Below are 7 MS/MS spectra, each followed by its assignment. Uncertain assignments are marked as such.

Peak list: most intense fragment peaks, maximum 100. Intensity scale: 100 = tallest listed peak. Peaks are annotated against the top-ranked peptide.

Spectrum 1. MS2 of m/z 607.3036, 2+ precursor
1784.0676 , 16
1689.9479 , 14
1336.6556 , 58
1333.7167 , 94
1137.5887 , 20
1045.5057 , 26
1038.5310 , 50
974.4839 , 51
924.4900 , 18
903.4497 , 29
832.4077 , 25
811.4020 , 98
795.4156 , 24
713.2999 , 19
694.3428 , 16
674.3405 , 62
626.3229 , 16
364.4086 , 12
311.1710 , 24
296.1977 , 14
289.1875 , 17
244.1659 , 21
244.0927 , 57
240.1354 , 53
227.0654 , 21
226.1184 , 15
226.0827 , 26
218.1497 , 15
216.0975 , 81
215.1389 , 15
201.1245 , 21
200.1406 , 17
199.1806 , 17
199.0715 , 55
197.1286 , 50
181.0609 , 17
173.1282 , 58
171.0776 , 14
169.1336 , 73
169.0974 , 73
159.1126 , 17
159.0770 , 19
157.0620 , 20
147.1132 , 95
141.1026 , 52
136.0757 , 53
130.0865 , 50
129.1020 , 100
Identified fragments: 129.1020 -> y1-H2O, 147.1132 -> y1, 169.0974 -> b2, 674.3405 -> y6, 240.1354 -> b3, 141.1026 -> a2, 974.4839 -> y10, 130.0865 -> y1-NH3, 903.4497 -> y9, 1045.5057 -> y11, 832.4077 -> y8, 311.1710 -> b4, 244.1659 -> y2
Candidates, best first:
1) APAAAASTEEAPK 99%
Formula: C51H84N14O20 | Theoretical neutral mass: 1212.5986 Da | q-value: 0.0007 | Protein: 14-3-3 domain-containing protein (BJF96_g4740, A0A444S428) | Order not fixed by the main ion series: A1-P2, A6-S7, T8-A11

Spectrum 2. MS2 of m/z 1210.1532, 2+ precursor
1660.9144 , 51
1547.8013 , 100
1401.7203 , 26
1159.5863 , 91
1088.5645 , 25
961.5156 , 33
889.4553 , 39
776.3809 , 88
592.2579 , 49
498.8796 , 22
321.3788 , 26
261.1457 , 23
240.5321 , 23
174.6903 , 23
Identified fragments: 1547.8013 -> y14, 1159.5863 -> y11, 776.3809 -> y7, 1660.9144 -> y15, 592.2579 -> y5, 889.4553 -> y8, 1088.5645 -> y10
Candidates, best first:
1) SSINAATLLFQLAQALALDQDSK selected as M+1 90%
Formula: C106H176N28O36 | Theoretical neutral mass: 2417.2802 Da | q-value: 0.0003 | Protein: Clustered mitochondria protein homolog (CLU1, A0A444RVN0) | Order not fixed by the main ion series: S1-L8, F10-L12, Q14-A15, A17-L18, D19-K23

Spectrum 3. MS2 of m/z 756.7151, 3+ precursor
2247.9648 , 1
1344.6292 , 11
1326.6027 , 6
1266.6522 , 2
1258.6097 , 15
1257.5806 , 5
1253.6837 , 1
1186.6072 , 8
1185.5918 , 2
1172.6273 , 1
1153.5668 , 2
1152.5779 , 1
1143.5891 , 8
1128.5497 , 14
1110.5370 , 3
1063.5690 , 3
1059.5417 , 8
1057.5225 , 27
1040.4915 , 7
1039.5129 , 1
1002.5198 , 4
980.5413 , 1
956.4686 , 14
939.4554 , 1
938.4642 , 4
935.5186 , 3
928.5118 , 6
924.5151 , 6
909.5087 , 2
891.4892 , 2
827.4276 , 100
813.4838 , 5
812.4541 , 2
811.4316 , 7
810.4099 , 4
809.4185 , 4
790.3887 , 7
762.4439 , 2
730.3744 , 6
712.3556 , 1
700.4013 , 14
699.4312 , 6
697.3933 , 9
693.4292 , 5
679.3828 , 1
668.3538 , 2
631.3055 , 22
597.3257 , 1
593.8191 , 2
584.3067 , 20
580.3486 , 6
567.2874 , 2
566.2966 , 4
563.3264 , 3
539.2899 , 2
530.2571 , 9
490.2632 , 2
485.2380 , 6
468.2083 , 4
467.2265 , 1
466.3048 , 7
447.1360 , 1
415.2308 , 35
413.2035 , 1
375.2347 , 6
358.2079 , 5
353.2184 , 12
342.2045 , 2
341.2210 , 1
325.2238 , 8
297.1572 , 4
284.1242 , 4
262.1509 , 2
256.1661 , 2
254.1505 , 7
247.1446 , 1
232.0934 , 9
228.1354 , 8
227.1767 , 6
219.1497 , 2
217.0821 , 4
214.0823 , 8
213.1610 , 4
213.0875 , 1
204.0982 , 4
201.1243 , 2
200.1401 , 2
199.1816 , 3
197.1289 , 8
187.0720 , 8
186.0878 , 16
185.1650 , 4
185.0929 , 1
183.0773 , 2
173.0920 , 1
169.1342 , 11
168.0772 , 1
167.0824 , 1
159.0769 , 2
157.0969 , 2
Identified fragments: 827.4276 -> y8, 415.2308 -> y4, 1057.5225 -> y10, 631.3055 -> y6, 584.3067 -> b6, 1128.5497 -> y11, 956.4686 -> y9, 353.2184 -> internal-PVGV, 1344.6292 -> y13, 169.1342 -> internal-PV-CO, 530.2571 -> y5, 232.0934 -> b2, 697.3933 -> b7, 197.1289 -> internal-PV, 228.1354 -> internal-IN, 214.0823 -> b2-H2O, 811.4316 -> b8, 466.3048 -> internal-PVGVI, 254.1505 -> internal-PVG, 1040.4915 -> y10-NH3, 580.3486 -> internal-PVGVIN, 924.5151 -> b9, 730.3744 -> y7, 485.2380 -> b5, 358.2079 -> y3, 217.0821 -> internal-SE, 185.1650 -> internal-VI-CO, 809.4185 -> y8-H2O, 938.4642 -> y9-H2O, 566.2966 -> b6-H2O, 204.0982 -> a2, 213.1610 -> internal-VI, 1110.5370 -> y11-H2O, 157.0969 -> internal-VG, 201.1243 -> internal-LS, 200.1401 -> internal-IN-CO, 256.1661 -> internal-VGV, 679.3828 -> b7-H2O, 185.0929 -> internal-SP, 413.2035 -> internal-PVTD, 1039.5129 -> y10-H2O, 467.2265 -> b5-H2O, 341.2210 -> internal-INL, 167.0824 -> internal-SP-H2O, 173.0920 -> internal-AT
Candidates, best first:
1) [+57.0215]-SSPVGVINLSEATEPVTDGPNK 70%
2) something else 30%

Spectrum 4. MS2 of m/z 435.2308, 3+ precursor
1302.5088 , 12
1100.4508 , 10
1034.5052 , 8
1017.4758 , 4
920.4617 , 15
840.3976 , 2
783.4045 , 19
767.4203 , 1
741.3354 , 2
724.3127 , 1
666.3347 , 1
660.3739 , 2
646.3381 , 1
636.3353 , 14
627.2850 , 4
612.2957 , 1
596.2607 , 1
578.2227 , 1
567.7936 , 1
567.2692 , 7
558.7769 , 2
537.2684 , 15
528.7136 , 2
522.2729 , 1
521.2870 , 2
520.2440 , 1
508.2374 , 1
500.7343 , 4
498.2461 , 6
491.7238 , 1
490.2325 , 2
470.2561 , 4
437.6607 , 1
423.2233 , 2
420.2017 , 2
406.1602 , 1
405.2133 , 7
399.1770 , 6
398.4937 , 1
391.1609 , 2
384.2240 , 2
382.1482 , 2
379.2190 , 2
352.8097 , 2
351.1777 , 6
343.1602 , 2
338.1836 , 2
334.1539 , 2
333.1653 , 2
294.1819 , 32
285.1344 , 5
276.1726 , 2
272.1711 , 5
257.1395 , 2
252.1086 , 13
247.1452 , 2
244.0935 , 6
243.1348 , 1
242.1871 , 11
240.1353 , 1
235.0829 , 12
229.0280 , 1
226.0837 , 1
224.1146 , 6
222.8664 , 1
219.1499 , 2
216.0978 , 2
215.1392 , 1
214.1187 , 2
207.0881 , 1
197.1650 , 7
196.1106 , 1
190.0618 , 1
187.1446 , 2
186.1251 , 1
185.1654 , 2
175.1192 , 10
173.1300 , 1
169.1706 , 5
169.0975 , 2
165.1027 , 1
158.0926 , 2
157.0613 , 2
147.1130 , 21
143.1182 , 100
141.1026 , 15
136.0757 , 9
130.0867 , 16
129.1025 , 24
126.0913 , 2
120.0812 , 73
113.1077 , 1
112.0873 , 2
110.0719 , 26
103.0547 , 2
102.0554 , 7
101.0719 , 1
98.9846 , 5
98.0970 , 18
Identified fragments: 143.1182 -> a1, 120.0812 -> Imm-F, 294.1819 -> y2, 110.0719 -> Imm-H, 129.1025 -> y1-H2O, 147.1130 -> y1, 783.4045 -> y6, 130.0867 -> y1-NH3, 537.2684 -> y4, 920.4617 -> y7, 636.3353 -> y5, 252.1086 -> internal-NH, 242.1871 -> a2, 1034.5052 -> y8, 102.0554 -> Imm-E, 405.2133 -> y3-H2O, 351.1777 -> internal-VNH, 498.2461 -> internal-VNHF, 244.0935 -> internal-NE, 399.1770 -> internal-NHF, 224.1146 -> internal-NH-CO, 285.1344 -> internal-HF, 1017.4758 -> y8-NH3, 216.0978 -> internal-NE-CO, 276.1726 -> y2-H2O, 343.1602 -> internal-VNE, 214.1187 -> internal-VN, 558.7769 -> y9-NH3 2+, 257.1395 -> internal-HF-CO, 423.2233 -> y3, 384.2240 -> b3, 490.2325 -> internal-FVNE, 521.2870 -> b4, 247.1452 -> internal-FV, 219.1499 -> internal-FV-CO, 391.1609 -> internal-NEF, 520.2440 -> y4-NH3, 767.4203 -> b6, 186.1251 -> internal-VN-CO, 226.0837 -> internal-NE-H2O
Candidates, best first:
1) [+57.0215]-LVNHFVNEFK 70%
2) something else 30%

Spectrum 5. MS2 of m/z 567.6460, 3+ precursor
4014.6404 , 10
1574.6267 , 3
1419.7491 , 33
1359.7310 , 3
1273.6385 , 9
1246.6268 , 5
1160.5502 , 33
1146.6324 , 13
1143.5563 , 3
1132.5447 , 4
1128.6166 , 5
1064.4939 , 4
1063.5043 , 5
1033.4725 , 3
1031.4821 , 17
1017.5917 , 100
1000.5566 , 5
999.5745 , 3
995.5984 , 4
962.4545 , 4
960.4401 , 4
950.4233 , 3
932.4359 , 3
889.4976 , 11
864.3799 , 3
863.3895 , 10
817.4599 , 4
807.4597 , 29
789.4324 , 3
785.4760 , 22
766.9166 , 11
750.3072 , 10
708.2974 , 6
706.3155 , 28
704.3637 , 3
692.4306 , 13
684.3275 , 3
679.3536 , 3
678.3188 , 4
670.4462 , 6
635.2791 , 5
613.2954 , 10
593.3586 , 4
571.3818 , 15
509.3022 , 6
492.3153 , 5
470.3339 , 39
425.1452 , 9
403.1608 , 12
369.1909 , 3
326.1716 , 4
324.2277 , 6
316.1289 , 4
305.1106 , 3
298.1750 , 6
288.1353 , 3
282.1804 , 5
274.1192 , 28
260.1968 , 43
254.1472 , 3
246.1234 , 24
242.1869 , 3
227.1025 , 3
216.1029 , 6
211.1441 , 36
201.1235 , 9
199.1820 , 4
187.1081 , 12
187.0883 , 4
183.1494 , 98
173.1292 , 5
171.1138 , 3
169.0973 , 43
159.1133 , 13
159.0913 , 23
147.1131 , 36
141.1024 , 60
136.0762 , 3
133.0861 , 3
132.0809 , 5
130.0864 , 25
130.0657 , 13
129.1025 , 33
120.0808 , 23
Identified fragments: 1017.5917 -> y9, 183.1494 -> internal-PI-CO, 141.1024 -> a2, 260.1968 -> y2, 169.0973 -> b2, 470.3339 -> y4, 211.1441 -> internal-PI, 147.1131 -> y1, 129.1025 -> y1-H2O, 1419.7491 -> y12, 807.4597 -> y7, 274.1192 -> internal-SW, 130.0864 -> y1-NH3, 246.1234 -> internal-SW-CO, 159.0913 -> Imm-W, 1031.4821 -> b9, 571.3818 -> y5, 1146.6324 -> y10, 403.1608 -> internal-SWE, 766.9166 -> y13 2+, 613.2954 -> internal-PISWE, 201.1235 -> internal-IS, 324.2277 -> internal-PIL, 298.1750 -> internal-PIS, 509.3022 -> y9 2+, 670.4462 -> y6, 282.1804 -> b3, 1128.6166 -> y10-H2O, 173.1292 -> internal-IS-CO, 316.1289 -> internal-WE, 999.5745 -> y9-H2O, 684.3275 -> b6, 242.1869 -> y2-H2O, 227.1025 -> internal-EP, 288.1353 -> internal-WE-CO
Candidates, best first:
1) APISWEPIDVTPILK with a sodium ion in place of a proton (+21.982 Da) (unlocalised) 90%

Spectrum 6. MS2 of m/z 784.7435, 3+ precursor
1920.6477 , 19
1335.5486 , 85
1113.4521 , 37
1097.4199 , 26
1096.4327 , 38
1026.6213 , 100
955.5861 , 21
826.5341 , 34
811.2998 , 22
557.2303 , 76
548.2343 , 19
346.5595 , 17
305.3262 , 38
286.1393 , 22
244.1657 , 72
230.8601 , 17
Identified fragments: 1026.6213 -> y10, 557.2303 -> b10 2+, 244.1657 -> y2, 1096.4327 -> b10-NH3, 1113.4521 -> b10, 826.5341 -> y8, 811.2998 -> b7-NH3, 286.1393 -> internal-LGD, 955.5861 -> y9, 548.2343 -> b10-H2O 2+
Candidates, best first:
1) QNGHEDFLGDLVAEAVLSVLPK selected as M+1 50%
2) QN[+0.9840]GHEDFLGDLVAEAVLSVLPK 10%
3) something else 40%

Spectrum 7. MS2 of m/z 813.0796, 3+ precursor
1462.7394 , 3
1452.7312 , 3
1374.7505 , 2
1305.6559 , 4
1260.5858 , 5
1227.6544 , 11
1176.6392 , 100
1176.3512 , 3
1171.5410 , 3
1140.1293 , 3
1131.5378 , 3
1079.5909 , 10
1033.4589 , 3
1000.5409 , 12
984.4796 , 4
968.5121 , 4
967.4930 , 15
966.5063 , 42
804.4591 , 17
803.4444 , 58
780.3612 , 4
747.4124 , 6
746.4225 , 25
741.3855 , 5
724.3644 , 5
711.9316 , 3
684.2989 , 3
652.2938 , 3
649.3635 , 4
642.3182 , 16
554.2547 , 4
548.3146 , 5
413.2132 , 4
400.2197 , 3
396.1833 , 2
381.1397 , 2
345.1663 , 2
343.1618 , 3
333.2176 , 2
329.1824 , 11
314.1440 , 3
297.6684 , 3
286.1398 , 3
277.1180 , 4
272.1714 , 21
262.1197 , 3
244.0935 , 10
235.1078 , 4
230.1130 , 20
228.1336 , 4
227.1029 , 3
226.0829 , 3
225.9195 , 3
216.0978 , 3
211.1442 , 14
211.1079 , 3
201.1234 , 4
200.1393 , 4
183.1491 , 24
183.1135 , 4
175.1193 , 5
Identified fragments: 1176.6392 -> y10, 803.4444 -> y7, 966.5063 -> y8, 746.4225 -> y6, 183.1491 -> internal-PL-CO, 272.1714 -> y2, 230.1130 -> b2, 642.3182 -> b7, 211.1442 -> internal-PL, 329.1824 -> b3, 244.0935 -> internal-QD, 1079.5909 -> y9, 724.3644 -> b8-NH3, 548.3146 -> y4, 175.1193 -> y1, 1260.5858 -> b12, 741.3855 -> b8, 554.2547 -> b6-NH3, 277.1180 -> internal-FE, 649.3635 -> y5, 984.4796 -> b10, 200.1393 -> internal-QV-CO, 413.2132 -> internal-NAVQ, 228.1336 -> internal-QV, 216.0978 -> internal-QD-CO, 343.1618 -> internal-VQD, 227.1029 -> internal-EP, 1452.7312 -> y12, 314.1440 -> internal-AGNA, 1131.5378 -> b11, 400.2197 -> b4
Candidates, best first:
1) TQVAGNAVQDFEPLYGPTYLPR selected as M+1 99%
Formula: C111H166N28O34 | Theoretical neutral mass: 2435.2121 Da | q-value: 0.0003 | Protein: Sulfite reductase [NADPH] subunit beta (BJF96_g9088, A0A2J8D6Q7) | Order not fixed by the main ion series: T1-Q2, G5-A7, Q9-D10, Y19-L20

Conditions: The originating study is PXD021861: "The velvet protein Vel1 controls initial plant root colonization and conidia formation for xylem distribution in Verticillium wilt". Sample species: Verticillium dahliae JR2. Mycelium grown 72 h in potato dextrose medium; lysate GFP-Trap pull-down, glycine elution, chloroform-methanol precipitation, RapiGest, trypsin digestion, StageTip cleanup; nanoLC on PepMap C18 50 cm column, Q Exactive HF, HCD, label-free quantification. Proteins were digested with trypsin. Analysis was carried out on Q Exactive HF. Fragments with a clear isotope pattern were recalculated as singly charged ions.